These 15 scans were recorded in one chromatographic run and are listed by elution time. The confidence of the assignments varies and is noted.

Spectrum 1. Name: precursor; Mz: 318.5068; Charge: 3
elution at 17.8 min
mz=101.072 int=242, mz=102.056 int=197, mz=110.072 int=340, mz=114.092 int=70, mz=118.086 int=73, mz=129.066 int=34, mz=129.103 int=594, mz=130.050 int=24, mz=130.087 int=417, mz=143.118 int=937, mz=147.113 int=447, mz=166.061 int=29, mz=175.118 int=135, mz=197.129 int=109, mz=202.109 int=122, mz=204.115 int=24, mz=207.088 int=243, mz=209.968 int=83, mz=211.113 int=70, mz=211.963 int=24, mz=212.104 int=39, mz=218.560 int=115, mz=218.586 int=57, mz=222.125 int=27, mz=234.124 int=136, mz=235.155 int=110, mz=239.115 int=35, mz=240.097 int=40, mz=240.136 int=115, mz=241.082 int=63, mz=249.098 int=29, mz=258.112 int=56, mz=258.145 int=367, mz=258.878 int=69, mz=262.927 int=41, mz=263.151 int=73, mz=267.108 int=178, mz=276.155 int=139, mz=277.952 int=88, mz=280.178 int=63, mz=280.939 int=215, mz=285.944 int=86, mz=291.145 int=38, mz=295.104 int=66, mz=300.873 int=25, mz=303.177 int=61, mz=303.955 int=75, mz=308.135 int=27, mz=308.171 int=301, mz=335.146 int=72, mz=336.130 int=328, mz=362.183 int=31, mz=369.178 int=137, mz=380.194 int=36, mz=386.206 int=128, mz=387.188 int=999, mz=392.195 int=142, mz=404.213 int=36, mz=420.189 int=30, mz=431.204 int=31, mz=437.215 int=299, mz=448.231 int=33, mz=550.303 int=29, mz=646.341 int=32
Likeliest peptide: [Carbamidomethyl]-LHELQEK (prob. 70%); or LH[Carbamidomethyl]ELQEK (prob. 5%)
Marked peaks under the best match: imm. Q 101.07, imm. E 102.06, imm. H 110.07, y1-H2O 129.10, y1-NH3 130.09, a1 143.12, y1 147.11, int. HE-CO 239.12, int. HE-H2O 249.10, y2-H2O 258.15, int. HE 267.11, y2 276.16, a2 280.18, b2 308.17, int. HEL-H2O 362.18, int. HEL 380.19, y3-H2O 386.21, y3-NH3 387.19, y3 404.21, b3 437.22, b4 550.30, y5 646.34

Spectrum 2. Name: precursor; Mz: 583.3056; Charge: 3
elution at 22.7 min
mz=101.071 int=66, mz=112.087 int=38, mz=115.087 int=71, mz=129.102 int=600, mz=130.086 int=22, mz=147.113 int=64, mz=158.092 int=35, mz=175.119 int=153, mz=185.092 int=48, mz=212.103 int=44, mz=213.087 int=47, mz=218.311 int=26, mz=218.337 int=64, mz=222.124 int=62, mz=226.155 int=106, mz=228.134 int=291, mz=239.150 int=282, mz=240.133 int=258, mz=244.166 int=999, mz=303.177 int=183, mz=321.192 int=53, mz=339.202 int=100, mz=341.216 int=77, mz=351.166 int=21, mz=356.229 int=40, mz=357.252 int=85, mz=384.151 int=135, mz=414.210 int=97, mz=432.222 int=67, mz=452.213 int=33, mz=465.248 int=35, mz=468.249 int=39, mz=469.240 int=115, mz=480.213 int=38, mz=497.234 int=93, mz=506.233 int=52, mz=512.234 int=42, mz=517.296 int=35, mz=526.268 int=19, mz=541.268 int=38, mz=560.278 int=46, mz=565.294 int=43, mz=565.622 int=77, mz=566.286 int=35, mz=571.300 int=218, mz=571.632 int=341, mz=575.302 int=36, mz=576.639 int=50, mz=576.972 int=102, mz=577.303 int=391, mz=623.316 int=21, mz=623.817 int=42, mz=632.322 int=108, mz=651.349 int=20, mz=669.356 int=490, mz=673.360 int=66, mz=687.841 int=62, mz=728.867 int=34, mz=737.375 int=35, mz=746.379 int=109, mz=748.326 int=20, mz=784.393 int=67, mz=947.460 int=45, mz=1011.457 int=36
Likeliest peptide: QKVEPLRAELQEGAR plus an aluminium ion in place of three protons (+23.958 Da), site not determined (prob. 90%)
Marked peaks: a1 101.07, imm. R-NH3 112.09, y1-NH3 158.09, y1 175.12, b2-H2O 239.15, b2-NH3 240.13, y3 303.18, b3-NH3 339.20, b3 356.23, y4-H2O 414.21, y4 432.22, b4-NH3 468.25, y5 560.28, b5-NH3 565.29, precursor-H2O+++ 577.30, y11-H2O++ 623.32, y11++ 632.32, y6 673.36, y12-H2O++ 687.84, y13-H2O++ 737.38, y13++ 746.38

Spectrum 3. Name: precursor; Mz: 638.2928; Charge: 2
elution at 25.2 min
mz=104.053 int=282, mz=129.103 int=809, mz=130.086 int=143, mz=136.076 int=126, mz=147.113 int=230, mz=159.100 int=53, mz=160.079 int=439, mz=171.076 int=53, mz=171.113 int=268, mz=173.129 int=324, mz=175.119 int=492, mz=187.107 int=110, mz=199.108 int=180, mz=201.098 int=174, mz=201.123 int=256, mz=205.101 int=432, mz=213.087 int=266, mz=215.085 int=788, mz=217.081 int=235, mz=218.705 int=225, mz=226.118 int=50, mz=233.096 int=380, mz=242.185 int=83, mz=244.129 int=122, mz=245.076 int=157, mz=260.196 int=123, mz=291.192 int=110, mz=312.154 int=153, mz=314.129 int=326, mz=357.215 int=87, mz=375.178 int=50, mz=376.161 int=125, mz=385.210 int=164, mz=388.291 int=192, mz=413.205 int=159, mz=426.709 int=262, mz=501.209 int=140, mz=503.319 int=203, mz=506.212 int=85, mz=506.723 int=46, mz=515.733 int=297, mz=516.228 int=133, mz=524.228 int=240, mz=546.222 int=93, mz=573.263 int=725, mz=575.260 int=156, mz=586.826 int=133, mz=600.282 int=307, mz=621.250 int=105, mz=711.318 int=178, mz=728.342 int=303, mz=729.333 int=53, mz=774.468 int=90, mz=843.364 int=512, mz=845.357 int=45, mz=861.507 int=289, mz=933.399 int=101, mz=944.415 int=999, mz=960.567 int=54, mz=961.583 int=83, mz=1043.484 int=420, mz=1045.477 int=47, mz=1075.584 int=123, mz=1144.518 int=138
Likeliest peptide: MTVTDQVN[Ammonia-loss]C[Carbamidomethyl]PK (prob. 40%)
Marked peaks: imm. M 104.05, y1-H2O 129.10, y1-NH3 130.09, y1 147.11, a2 205.10, b2-H2O 215.09, b2 233.10, y4 501.21, y5 600.28, y6-NH3 711.32, y6 728.34, y7 843.36, y8 944.42, y9 1043.48, y10 1144.52

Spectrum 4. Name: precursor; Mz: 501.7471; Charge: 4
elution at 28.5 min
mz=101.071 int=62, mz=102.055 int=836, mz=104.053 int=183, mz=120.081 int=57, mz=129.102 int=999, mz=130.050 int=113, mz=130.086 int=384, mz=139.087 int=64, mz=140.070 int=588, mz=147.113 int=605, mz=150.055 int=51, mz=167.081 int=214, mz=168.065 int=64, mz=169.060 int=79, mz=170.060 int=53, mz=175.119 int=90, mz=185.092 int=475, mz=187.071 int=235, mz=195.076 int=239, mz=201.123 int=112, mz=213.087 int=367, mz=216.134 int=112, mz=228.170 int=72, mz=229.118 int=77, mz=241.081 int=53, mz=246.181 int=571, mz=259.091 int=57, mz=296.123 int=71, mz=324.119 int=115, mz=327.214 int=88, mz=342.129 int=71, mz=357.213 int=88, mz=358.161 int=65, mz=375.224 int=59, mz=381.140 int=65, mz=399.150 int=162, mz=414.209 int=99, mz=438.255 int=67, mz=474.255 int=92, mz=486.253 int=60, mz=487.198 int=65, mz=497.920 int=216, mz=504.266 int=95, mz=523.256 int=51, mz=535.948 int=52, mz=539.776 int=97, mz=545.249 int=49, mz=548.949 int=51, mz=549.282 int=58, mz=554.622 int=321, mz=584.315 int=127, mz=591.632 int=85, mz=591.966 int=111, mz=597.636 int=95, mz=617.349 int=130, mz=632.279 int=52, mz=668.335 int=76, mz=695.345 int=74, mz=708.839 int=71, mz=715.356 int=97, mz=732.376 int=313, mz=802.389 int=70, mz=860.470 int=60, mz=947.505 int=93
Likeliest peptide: ETEGLRQ[Ammonia-loss]EMSKDLEEVK (prob. 70%)
Marked peaks: a1 102.06, imm. M 104.05, y1-H2O 129.10, y1-NH3 130.09, y1 147.11, int. EG-H2O 169.06, int. EG 187.07, int. DL-CO 201.12, b2-H2O 213.09, int. SK 216.13, y2-H2O 228.17, int. DL 229.12, int. Q[Ammonia-loss]E 241.08, y2 246.18, int. EE 259.09, int. GLR 327.21, b3-H2O 342.13, y3-H2O 357.21, int. DLE 358.16, y3 375.22, b4-H2O 399.15, y8++ 474.26, y4-H2O 486.25, y4 504.27, y9++ 539.78, y14+++ 548.95, y14+++ iso1 549.28, y15+++ 591.97, y5 617.35, b6-H2O 668.34, y6-NH3 715.36, y6 732.38, y7 860.47, y8 947.51

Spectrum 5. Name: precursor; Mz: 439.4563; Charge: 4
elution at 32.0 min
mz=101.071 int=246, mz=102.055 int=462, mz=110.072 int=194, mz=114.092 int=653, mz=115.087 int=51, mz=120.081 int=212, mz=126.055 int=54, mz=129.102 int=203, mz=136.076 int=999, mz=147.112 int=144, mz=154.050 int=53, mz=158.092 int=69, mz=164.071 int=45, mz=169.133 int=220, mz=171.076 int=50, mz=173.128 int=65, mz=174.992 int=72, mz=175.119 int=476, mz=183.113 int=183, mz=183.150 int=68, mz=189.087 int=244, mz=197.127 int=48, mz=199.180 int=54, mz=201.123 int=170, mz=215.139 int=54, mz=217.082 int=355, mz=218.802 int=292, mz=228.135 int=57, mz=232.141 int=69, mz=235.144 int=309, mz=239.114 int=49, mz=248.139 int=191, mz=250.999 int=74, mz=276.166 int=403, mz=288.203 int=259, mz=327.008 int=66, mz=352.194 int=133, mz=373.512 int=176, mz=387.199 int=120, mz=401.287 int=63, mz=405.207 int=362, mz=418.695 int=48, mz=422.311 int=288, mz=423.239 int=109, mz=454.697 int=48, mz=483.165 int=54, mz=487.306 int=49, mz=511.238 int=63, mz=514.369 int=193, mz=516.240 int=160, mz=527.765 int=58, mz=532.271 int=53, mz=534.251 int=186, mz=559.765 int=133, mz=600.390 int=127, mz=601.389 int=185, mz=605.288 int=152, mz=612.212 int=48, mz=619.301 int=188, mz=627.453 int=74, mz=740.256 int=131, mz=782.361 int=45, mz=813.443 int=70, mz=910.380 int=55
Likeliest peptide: SELEEQLTPVAEETR, carrying an aluminium ion in place of three protons (+23.958 Da) at an undetermined site (prob. 90%)
Marked peaks: imm. Q 101.07, imm. E 102.06, y1-NH3 158.09, y1 175.12, a2 189.09, b2 217.08, y2 276.17, y3-H2O 387.20, y3 405.21, b4 483.17, y4-H2O 516.24, y4 534.25, y5 605.29, b5 612.21

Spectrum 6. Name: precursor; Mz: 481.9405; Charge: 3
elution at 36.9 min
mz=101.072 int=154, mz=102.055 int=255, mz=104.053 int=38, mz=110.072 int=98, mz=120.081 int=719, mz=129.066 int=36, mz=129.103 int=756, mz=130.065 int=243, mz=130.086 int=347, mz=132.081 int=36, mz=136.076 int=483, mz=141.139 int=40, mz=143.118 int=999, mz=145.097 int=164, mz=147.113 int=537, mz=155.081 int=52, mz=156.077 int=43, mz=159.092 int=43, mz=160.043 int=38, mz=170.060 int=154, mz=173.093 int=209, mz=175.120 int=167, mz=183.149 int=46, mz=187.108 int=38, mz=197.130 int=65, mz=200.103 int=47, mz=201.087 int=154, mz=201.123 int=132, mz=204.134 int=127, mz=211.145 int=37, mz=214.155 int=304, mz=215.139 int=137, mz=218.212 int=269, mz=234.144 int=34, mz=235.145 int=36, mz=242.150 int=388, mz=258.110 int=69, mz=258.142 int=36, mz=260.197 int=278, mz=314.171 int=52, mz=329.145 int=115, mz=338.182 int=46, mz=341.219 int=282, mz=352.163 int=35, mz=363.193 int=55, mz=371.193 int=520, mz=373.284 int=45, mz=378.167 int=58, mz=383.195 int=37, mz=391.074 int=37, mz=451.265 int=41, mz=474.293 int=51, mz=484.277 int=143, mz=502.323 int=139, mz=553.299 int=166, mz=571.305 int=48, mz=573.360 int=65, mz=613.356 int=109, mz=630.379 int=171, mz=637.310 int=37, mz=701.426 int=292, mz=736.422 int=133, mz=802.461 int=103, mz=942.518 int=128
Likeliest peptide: [Carbamidomethyl]-IAELSATAQEIIK (prob. 75%)
Marked peaks: imm. Q 101.07, imm. E 102.06, y1-H2O 129.10, y1-NH3 130.09, a1 143.12, int. AT-CO 145.10, y1 147.11, int. AT-H2O 155.08, int. AT 173.09, int. AQ 200.10, int. AE 201.09, int. LS 201.12, a2 214.16, b2 242.15, int. QE 258.11, y2 260.20, int. AEL 314.17, int. AQE 329.15, b3 371.19, y3 373.28, b4 484.28, y4 502.32, b5-H2O 553.30, b5 571.31, y5-NH3 613.36, y5 630.38, y6 701.43, y7 802.46, y9-H2O 942.52

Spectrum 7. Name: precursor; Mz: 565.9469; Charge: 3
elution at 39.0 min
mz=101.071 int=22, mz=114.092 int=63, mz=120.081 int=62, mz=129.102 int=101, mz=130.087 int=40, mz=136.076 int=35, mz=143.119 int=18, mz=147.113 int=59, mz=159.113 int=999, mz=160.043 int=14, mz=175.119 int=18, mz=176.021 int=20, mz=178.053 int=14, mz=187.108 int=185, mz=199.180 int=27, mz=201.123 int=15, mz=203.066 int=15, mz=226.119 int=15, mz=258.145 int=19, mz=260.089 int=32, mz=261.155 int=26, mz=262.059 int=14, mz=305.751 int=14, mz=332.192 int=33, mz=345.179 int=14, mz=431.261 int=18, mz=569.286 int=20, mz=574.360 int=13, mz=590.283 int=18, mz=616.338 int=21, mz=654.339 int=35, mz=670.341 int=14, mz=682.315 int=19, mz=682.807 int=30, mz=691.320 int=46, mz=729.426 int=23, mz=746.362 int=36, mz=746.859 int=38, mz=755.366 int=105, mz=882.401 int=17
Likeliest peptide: SVSDGIAALDLNAVANK with a calcium ion in place of two protons (+37.947 Da) (unlocalised) (prob. 90%)
Marked peaks: y1-H2O 129.10, y1-NH3 130.09, y1 147.11, a2 159.11, b2 187.11, int. SD 203.07, int. SDG 260.09, y2 261.16, y3 332.19, y4 431.26, y11++ 569.29, y6 616.34, y13++ 654.34, y7 729.43, y15-H2O++ 746.36, y15-NH3++ 746.86, y15++ 755.37, y8 882.40

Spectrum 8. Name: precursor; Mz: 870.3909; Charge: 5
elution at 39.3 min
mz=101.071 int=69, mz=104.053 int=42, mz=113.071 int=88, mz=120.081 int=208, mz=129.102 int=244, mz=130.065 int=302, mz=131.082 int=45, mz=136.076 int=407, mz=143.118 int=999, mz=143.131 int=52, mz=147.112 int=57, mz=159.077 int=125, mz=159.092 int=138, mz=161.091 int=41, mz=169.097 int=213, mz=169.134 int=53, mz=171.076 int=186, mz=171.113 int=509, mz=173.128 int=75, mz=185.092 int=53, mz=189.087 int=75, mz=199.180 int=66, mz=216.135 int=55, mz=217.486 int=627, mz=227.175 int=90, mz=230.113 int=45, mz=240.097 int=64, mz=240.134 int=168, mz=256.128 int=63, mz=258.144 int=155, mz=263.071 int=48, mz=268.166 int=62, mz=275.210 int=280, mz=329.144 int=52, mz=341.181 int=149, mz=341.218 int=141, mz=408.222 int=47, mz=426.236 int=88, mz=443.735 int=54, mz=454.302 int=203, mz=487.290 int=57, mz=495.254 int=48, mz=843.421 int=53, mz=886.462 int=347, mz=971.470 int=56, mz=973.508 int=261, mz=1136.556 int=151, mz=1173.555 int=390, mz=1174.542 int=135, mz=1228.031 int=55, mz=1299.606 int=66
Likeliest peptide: GISTSAASPAVGTVGMDM[Oxidation]DEDDDFSKWNFYYSPQSSPDKK isolated at M+1 (prob. 35%); or GISTSAASPAVGTVGM[Oxidation]DMDEDDDFSKWNFYYSPQSSPDKK isolated at M+1 (prob. 35%); or GISTSAASPAVGTVGMDMDEDDDFSKW[Oxidation]NFYYSPQSSPDKK isolated at M+1 (prob. 15%)
Marked peaks under the best match: imm. Q 101.07, imm. M 104.05, imm. F 120.08, y1-H2O 129.10, int. SA-CO 131.08, imm. Y 136.08, a2 143.12, y1 147.11, int. SA 159.08, imm. W 159.09, int. ST-CO 161.09, int. PA 169.10, int. ST-H2O 171.08, b2 171.11, int. SP 185.09, int. ST 189.09, int. SK 216.14, int. SAA 230.11, b3-H2O 240.13, int. ASP 256.13, b3 258.14, int. DM[Oxidation] 263.07, int. PAV 268.17, y2 275.21, b4-H2O 341.18, int. PAVGT 426.24, y8++ 443.74, y4 487.29, b10 843.42, y8 886.46, y9 973.51, y10 1136.56, y11 1299.61

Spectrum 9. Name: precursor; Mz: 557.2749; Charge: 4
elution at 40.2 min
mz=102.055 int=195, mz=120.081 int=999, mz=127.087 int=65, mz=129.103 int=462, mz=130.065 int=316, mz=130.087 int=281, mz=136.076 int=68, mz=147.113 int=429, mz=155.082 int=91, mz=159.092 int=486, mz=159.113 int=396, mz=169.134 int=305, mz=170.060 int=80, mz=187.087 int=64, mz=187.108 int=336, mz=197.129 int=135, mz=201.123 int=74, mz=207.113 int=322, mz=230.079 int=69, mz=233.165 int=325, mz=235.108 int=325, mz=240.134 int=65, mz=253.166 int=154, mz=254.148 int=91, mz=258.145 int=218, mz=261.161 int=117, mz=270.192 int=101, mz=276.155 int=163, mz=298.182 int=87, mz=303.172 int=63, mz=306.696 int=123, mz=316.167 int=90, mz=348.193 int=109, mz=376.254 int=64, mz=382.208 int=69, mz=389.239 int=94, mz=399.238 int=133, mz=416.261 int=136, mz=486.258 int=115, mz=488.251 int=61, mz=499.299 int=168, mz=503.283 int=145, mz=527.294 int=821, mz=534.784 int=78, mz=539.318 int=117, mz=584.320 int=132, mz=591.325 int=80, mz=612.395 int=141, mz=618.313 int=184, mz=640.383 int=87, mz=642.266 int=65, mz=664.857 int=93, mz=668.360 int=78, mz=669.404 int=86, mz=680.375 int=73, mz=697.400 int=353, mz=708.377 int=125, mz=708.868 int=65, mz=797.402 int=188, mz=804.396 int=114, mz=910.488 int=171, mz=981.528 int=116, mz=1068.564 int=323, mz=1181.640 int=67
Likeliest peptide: LREQLGPVTQEFWDNLEK and an aluminium ion in place of three protons (+23.958 Da), position not fixed by the fragments (prob. 90%)
Marked peaks: imm. E 102.06, imm. F 120.08, b2-NH3++ 127.09, y1-H2O 129.10, y1-NH3 130.09, y1 147.11, int. GP 155.08, imm. W 159.09, int. PV-CO 169.13, int. PV 197.13, int. VT 201.12, b2-NH3 253.17, y2-H2O 258.15, b2 270.19, y2 276.16, b3-NH3 382.21, y3 389.24, b3 399.24, y4-NH3 486.26, a4 499.30, y4 503.28, b4 527.29, b5 640.38, y5 642.27, a6 669.40, b6-NH3 680.38, b6 697.40

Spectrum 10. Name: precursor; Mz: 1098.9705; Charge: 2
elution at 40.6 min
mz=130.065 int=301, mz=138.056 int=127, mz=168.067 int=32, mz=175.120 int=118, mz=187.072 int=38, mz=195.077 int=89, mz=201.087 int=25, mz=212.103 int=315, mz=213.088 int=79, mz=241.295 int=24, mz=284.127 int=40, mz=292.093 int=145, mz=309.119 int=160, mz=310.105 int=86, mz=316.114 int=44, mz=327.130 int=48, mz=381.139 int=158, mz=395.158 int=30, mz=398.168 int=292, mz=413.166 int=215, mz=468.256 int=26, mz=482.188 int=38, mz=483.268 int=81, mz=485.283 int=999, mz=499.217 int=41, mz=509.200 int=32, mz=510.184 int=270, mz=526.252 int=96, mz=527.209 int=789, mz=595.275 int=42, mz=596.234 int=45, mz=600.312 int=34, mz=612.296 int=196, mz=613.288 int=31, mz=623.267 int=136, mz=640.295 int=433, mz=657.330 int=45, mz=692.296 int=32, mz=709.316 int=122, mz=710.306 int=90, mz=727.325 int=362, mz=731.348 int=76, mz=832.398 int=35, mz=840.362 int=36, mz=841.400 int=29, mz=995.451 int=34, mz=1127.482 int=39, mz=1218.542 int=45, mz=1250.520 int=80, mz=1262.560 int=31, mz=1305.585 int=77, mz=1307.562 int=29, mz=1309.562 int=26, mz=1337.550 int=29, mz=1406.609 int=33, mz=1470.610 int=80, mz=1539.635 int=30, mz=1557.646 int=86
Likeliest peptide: NPDAEISP[Oxidation]W[Oxidation]C[Carbamidomethyl]YTMDPNVR (prob. 75%)
Marked peaks: y1 175.12, int. DA 187.07, b2-NH3 195.08, int. AE 201.09, b2 212.10, int. PD 213.09, b3-H2O 309.12, b3-NH3 310.11, int. DAE 316.11, b3 327.13, b4-NH3 381.14, b4 398.17, int. PDAE 413.17, y4-NH3 468.26, y4 485.28, a5 499.22, b5-H2O 509.20, b5-NH3 510.18, int. PDAEI 526.25, b5 527.21, y5 600.31, a6 612.30, b6-NH3 623.27, b6 640.30, b7-H2O 709.32, b7-NH3 710.31, b7 727.33, y6 731.35, y7 832.40, b8 840.36, y8 995.45, y11 1470.61, y12-H2O 1539.64, y12 1557.65

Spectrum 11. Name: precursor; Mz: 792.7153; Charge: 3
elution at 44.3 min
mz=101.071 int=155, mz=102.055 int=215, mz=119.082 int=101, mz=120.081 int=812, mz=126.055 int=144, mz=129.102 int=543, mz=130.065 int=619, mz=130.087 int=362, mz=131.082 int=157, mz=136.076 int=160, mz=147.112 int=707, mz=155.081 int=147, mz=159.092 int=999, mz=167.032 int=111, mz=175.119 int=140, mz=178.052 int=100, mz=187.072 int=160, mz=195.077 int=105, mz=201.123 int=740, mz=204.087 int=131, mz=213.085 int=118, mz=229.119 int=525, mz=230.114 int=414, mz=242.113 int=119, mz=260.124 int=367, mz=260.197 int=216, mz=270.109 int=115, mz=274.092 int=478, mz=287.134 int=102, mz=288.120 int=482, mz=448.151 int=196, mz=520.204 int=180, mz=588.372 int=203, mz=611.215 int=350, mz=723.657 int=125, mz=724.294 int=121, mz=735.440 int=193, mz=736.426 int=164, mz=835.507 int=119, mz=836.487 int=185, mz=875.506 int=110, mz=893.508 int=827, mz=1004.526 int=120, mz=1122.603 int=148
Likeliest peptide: [Carbamidomethyl]-TEC[Carbamidomethyl]YITGWGETQGTFGTGLLK (prob. 30%); or TE[Carbamidomethyl]C[Carbamidomethyl]YITGWGETQGTFGTGLLK (prob. 5%)
Marked peaks under the best match: imm. Q 101.07, imm. E 102.06, imm. F 120.08, y1-H2O 129.10, y1-NH3 130.09, a1 131.08, imm. Y 136.08, y1 147.11, imm. W 159.09, int. GE 187.07, int. TQ 230.11, a2 260.12, y2 260.20, b2-H2O 270.11, int. TQG 287.13, b2 288.12, b3 448.15, y6 588.37, b4 611.22, b5 724.29, y7 735.44, y8 836.49, y9-H2O 875.51, y9 893.51, y10-NH3 1004.53, y11 1122.60

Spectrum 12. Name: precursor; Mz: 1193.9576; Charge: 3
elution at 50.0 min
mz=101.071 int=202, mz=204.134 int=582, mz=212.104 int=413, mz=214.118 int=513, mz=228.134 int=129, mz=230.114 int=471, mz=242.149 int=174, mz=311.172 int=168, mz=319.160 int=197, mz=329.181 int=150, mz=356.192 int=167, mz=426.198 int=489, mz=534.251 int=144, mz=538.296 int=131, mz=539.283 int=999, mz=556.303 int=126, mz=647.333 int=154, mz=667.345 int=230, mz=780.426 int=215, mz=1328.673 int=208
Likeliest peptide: QTVNLQLQPYSLVTTLNSDLKYNALDLTNN[Deamidated]GK (prob. 60%)
Marked peaks: a1 101.07, y2 204.13, b2-H2O 212.10, int. VN 214.12, int. NL 228.13, b2 230.11, int. LQ 242.15, b3-H2O 311.17, y3 319.16, b3 329.18, int. NLQ 356.19, b4-NH3 426.20, y5 534.25, b5-H2O 538.30, b5-NH3 539.28, b5 556.30, y6 647.33, b6-NH3 667.35, b7-NH3 780.43

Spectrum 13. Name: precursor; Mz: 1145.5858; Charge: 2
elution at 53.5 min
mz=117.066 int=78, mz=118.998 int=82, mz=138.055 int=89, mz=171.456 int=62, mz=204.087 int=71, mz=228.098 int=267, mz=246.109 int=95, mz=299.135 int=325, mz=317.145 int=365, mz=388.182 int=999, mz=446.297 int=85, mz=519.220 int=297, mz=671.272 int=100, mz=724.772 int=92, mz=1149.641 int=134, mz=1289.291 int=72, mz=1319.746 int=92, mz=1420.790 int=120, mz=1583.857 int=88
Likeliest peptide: [Carbamidomethyl]-STAAMSTYTGIFTDQVLSVLK (prob. 40%)
Marked peaks: a1 117.07, b2-H2O 228.10, b2 246.11, b3-H2O 299.14, b3 317.15, b4 388.18, y4 446.30, b5 519.22, y10 1149.64, y12 1319.75, y13 1420.79, y14 1583.86

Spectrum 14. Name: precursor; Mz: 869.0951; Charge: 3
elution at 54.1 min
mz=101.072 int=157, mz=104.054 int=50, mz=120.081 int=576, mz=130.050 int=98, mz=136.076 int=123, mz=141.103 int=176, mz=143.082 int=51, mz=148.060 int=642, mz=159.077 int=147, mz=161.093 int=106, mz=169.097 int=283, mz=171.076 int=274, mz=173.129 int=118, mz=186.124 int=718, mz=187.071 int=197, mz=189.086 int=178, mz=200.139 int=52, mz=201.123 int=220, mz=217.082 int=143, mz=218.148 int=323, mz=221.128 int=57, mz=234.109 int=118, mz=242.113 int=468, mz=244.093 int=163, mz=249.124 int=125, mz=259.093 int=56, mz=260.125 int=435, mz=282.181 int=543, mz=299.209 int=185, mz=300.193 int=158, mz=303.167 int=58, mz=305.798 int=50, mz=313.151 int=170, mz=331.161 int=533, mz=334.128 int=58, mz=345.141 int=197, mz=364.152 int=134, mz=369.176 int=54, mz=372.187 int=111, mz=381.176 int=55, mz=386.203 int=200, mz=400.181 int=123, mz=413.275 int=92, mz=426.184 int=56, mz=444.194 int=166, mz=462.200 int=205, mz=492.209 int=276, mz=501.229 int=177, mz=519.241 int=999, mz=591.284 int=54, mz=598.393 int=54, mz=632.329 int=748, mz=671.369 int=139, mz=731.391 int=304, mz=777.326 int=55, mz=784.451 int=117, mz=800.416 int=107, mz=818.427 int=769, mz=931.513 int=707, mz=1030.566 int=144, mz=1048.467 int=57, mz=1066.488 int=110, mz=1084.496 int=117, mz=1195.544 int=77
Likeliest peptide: STAAMSTYTGIFTDQVLSVLK[Carbamidomethyl]GEE (prob. 70%); or STAAMSTYTGIFTDQVLSVLKGE[Carbamidomethyl]E (prob. 5%)
Marked peaks under the best match: imm. Q 101.07, imm. M 104.05, imm. F 120.08, y1-H2O 130.05, imm. Y 136.08, int. AA 143.08, y1 148.06, int. TG 159.08, a2 161.09, b2-H2O 171.08, int. LS-CO 173.13, int. GE 187.07, b2 189.09, int. LS 201.12, int. TD 217.08, int. FT-CO 221.13, b3-H2O 242.11, int. DQ 244.09, int. FT 249.12, y2-H2O 259.09, b3 260.13, int. VLS-H2O 282.18, int. LK[Carbamidomethyl] 299.21, int. VLS 300.19, a4 303.17, b4-H2O 313.15, b4 331.16, y3 334.13, int. TDQ 345.14, int. FTD 364.15, int. K[Carbamidomethyl]GE 372.19, int. LSVL 413.28, b5-H2O 444.19, b5 462.20, int. FTDQ 492.21, y4-H2O 501.23, y4 519.24, y5 632.33, y6 731.39, y7-H2O 800.42, y7 818.43, y8 931.51, y9 1030.57, b11-H2O 1066.49, b11 1084.50

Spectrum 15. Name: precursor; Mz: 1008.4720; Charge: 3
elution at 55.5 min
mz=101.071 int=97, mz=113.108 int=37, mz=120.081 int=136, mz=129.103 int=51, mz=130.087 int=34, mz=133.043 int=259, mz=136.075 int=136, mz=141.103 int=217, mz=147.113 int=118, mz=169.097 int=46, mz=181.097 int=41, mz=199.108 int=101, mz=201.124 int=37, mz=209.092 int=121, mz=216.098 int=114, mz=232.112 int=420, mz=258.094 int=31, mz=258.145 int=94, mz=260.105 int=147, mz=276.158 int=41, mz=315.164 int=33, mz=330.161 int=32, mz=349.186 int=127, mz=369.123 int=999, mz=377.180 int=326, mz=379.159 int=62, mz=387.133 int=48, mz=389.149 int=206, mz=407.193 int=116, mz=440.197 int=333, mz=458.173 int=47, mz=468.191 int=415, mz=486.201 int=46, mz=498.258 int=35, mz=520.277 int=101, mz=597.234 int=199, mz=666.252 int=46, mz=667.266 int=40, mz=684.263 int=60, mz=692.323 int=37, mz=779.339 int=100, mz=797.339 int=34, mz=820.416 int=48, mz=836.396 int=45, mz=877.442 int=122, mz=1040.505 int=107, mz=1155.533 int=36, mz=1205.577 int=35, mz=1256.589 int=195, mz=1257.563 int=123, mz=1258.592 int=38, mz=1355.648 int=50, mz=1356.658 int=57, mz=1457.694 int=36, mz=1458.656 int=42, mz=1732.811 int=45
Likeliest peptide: EPC[Carbamidomethyl]VESLVSQYFQTVTDYGKD[Carbamidomethyl]LMEK (prob. 60%); or EPC[Carbamidomethyl]VESLVSQYFQTVTDYGK[Carbamidomethyl]DLMEK (prob. 10%)
Marked peaks under the best match: imm. Q 101.07, imm. F 120.08, y1-H2O 129.10, y1-NH3 130.09, imm. C(cam) 133.04, imm. Y 136.08, y1 147.11, a2 199.11, int. SL 201.12, b2-H2O 209.09, int. SQ 216.10, int. C[Carbamidomethyl]V-CO 232.11, y2-H2O 258.15, int. C[Carbamidomethyl]V 260.11, y2 276.16, int. VSQ 315.16, int. YGK 349.19, b3-H2O 369.12, int. FQT 377.18, int. SQY 379.16, b3 387.13, int. C[Carbamidomethyl]VE 389.15, y3 407.19, b4-H2O 468.19, b4 486.20, y4 520.28, b5-H2O 597.23, b6-H2O 684.26, y5 692.32, b7-H2O 797.34, y6 820.42, y7 877.44, y8 1040.51, y9 1155.53, y10 1256.59, y11 1355.65, y11 iso1 1356.66

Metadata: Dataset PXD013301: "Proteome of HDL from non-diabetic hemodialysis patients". Sample organism: Homo sapiens. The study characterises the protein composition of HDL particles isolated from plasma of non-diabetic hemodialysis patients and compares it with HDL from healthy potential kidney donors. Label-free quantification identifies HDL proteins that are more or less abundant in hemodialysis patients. The sample: material: HDL from plasma; clinical group: hemodialysis, non-diabetic. Digestion of the proteins employed trypsin. MS instrument: Q Exactive.